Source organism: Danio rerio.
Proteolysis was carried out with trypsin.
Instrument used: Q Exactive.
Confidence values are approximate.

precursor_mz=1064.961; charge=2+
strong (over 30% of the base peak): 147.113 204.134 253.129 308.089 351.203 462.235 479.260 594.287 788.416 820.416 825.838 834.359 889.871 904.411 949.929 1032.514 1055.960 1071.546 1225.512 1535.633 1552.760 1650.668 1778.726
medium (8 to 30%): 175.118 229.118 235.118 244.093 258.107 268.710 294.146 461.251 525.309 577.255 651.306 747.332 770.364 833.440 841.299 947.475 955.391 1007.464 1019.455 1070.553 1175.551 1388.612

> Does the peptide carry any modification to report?
No, nothing to report.

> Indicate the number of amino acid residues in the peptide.
It contains 17 residues.

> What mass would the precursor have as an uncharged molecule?
Mass (neutral) 2127.907 Da, computed as (m/z − 1.00728) × 2.

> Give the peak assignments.
  147.113 y1 +K
  204.134 y2 +G
  351.203 y3 +F
  479.260 y4 +Q
  594.287 y5 +D
  904.411 y7 +YF
  1019.455 y8 +D
  1175.551 y9 +R
  770.364 y12(2+) +NHL
  949.929 y15(2+) +TEE
  1007.464 y16(2+) +D
  841.299 b7
  1225.512 b10 +LRD
  1535.633 b12 +YF
  1650.668 b13 +D
  825.838 b13(2+)
  1778.726 b14 +Q
  889.871 b14(2+)
  461.251 y4-H2O
  462.235 y4-NH3
  577.255 y5-NH3
  1055.960 precursor-H2O(2+)
  244.093 int. EN

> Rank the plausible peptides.
1. DDTEENHLRDYFDQFGK	very strong